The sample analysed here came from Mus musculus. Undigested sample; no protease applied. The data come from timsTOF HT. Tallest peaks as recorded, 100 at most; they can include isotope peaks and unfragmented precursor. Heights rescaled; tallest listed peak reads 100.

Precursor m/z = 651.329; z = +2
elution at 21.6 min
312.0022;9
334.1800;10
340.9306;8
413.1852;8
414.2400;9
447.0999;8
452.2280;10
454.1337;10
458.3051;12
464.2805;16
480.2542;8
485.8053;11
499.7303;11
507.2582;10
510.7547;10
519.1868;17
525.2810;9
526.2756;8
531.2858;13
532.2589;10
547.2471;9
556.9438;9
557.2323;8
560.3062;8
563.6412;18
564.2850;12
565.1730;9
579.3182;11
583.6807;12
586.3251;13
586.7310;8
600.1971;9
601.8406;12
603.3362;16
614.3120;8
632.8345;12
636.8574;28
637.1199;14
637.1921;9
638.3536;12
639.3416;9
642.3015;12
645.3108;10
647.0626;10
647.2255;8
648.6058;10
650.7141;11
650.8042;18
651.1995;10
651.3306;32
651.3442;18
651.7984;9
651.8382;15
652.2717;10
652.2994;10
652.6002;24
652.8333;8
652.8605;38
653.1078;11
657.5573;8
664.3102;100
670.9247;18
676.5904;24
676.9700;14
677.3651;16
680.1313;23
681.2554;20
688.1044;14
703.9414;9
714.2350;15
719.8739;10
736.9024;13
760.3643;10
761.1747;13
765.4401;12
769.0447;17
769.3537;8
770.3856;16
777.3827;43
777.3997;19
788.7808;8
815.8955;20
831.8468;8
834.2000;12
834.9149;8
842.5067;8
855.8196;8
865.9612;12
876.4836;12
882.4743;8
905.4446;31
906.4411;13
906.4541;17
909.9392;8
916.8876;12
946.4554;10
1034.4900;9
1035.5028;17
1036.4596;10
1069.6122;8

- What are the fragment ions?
  - 452.2280: y(3)
- 664.3102: y(5)
- 777.3827: y(6)
- 905.4446: y(7)
- 1034.4900: y(8)
- 638.3536: b(6)
- 760.3643: y(6)-NH3
- 614.3120: y(10)-NH3^2
- 507.2582: b(5)-H2O
- 651.3306: parent^2
- 651.8382: parent^2 M+1
- 906.4411: y(7) M+1
- 906.4541: y(7) M+1

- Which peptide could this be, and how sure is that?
  GPIEQLPDYNR
Estimated probability: 99%
Not ruled out: none in contention

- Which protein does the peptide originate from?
  Cytochrome b-c1 complex subunit 1, mitochondrial (Uqcrc1, Q9CZ13), residues 460 to 470.

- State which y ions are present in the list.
  y3, y5, y6, y7 and y8.

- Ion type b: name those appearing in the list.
  b6.